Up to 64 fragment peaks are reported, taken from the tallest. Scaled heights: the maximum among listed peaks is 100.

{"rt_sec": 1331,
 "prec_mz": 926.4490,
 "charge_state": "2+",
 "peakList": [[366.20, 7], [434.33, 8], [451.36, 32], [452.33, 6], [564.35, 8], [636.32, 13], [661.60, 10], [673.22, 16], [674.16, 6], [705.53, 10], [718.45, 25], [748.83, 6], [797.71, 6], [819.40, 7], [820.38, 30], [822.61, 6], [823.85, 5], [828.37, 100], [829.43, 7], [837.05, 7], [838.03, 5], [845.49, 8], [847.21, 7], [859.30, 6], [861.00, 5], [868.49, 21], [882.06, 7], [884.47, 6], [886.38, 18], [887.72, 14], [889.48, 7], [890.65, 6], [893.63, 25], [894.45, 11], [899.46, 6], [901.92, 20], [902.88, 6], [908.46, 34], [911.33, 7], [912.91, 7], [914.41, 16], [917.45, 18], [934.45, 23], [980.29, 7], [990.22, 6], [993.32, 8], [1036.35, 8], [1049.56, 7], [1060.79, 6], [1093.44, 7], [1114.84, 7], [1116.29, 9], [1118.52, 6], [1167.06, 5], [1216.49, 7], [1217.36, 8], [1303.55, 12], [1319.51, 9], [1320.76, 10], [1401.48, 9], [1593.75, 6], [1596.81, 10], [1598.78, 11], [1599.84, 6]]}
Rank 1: [+304.2071]-ESDS[+79.9663]DSEGPIK[+304.2071] - fairly high
Monoisotopic mass: 1850.8796 Da
Share of listed intensity explained: 33%
Backbone bonds with an ion: 7 of 10
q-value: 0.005
Taxon: Mus musculus
Order not fixed by the main ion series: E1-D3, S6-E7
Identified fragments: 451.36: y1, 820.38: b5-H3PO4, 718.45: y4, 934.45: y6, 917.45: precursor-H2O++, 636.32: b3, 1303.55: b10-H3PO4, 661.60: y3, 1320.76: y10-H3PO4, 705.53: b4-H3PO4, 1401.48: b10, 1116.29: b7-H2O, 1036.35: b7-H3PO4, 564.35: y2, 1216.49: y8, 1049.56: y7, 1093.44: b8-H3PO4, 1118.52: y8-H3PO4, 452.33: y1 iso1

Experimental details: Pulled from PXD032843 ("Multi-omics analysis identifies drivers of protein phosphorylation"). The origin of the sample is Mus musculus. The sample: strain: Collaborative Cross strains (mixed in multiplex); material: kidney; treatment: fasted 6 hours; extract: Fe-NTA phosphopeptide enrichment; multiplexed samples: male and female mice of 58 Collaborative Cross strains plus pooled reference. Digestion was done with Lys-C. Ion dissociation was performed by CID. Fragment masses are of low resolution, good to about 0.5 m/z.